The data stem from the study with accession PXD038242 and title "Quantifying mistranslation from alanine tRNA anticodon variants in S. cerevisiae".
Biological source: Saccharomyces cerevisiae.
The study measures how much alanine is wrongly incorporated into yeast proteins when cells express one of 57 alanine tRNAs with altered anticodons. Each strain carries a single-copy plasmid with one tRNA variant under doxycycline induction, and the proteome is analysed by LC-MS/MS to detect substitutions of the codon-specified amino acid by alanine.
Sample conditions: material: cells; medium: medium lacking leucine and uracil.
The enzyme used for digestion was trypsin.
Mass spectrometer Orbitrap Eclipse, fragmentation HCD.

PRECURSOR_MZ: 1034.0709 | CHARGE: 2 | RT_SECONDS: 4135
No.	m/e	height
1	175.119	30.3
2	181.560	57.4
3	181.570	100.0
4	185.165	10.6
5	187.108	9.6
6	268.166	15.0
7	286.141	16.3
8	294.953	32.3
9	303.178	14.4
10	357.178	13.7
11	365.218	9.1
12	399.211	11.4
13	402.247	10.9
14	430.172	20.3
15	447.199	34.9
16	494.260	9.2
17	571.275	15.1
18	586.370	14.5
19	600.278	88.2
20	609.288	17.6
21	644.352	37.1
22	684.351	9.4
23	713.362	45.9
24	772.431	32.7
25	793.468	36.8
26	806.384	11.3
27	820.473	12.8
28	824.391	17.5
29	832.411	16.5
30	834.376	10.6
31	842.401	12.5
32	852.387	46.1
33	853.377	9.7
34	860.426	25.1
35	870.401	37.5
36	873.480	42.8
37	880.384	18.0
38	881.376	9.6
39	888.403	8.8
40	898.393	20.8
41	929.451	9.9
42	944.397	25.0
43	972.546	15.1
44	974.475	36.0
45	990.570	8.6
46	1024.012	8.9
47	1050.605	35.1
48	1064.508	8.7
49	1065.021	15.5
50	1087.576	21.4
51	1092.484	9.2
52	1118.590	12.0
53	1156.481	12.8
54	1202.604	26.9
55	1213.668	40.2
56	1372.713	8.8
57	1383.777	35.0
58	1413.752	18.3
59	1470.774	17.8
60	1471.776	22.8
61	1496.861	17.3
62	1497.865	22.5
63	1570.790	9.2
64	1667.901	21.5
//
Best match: DVADK(+42.01)LK(+42.01)YSK(+42.01)PALLHSR (moderate, 80%)
Precursor neutral mass: 2066.127 Da
What each peak is: {"175.119": "y1", "187.108": "a2", "286.141": "b3", "357.178": "internal ADK(+42.01)", "399.211": "y3", "571.275": "b5", "684.351": "b6", "713.362": "b12-NH3++", "793.468": "y7", "1050.605": "y9", "1213.668": "y10", "1383.777": "y11", "1496.861": "y12", "1497.865": "y12 13C"}